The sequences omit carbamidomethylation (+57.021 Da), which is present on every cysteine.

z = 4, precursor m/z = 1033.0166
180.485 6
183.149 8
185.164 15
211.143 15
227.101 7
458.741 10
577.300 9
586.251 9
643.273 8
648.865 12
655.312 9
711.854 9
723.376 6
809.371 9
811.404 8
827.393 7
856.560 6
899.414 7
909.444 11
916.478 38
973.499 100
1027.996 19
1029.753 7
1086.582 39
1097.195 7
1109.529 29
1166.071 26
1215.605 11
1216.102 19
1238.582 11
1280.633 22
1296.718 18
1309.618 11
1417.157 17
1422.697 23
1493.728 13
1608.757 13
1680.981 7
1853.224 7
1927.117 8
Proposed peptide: IVAVDATHDGMQALADGKFNYIVECNPLLGPELMDLAK [probable]
Mods: only the fixed ones; Formula: C182H290N46O57S3; Calculated mass: 4128.0370 Da; Intensity explained: 80%; Bonds covered: 14 of 37; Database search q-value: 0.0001; Observed mass: 4128.037 Da; Order not fixed by the main ion series: I1-Q12, G17-N20, E24-N26, P27-L28, P31-L33, M34-K38
Fragment annotation: y9 = 973.499, y10 = 1086.582, y8 = 916.478, b21^2+ = 1109.529, b22^2+ = 1166.071, b14 = 1422.697, b20^2+ = 1027.996, b23^2+ isotope = 1216.102, y12 = 1296.718, b26^2+ = 1417.157, int. PL = 211.143, a2 = 185.164, b16 = 1608.757, b15 = 1493.728, y12^2+ = 648.865, b13 = 1309.618, b12 = 1238.582, b23^2+ = 1215.605, y8^2+ = 458.741, b14^2+ = 711.854, int. PELMD = 586.251, b13^2+ = 655.312, y5 = 577.300, int. PL-CO = 183.149, int. PE = 227.101

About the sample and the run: Biological source: Mycolicibacterium smegmatis. Conditions of this sample: material: cells; genotype: ApeB-FLAG; treatment: anhydrotetracycline induction; dose: 10 ng/mL anhydrotetracycline; time: stationary phase (24 h); medium: Middlebrook 7H9 with 0.2% glycerol and 0.05% Tween 80; extract: anti-FLAG immunoprecipitation eluate. Protease for the digest: trypsin. Spectra were acquired by HCD fragmentation; the instrument was Orbitrap Fusion Lumos.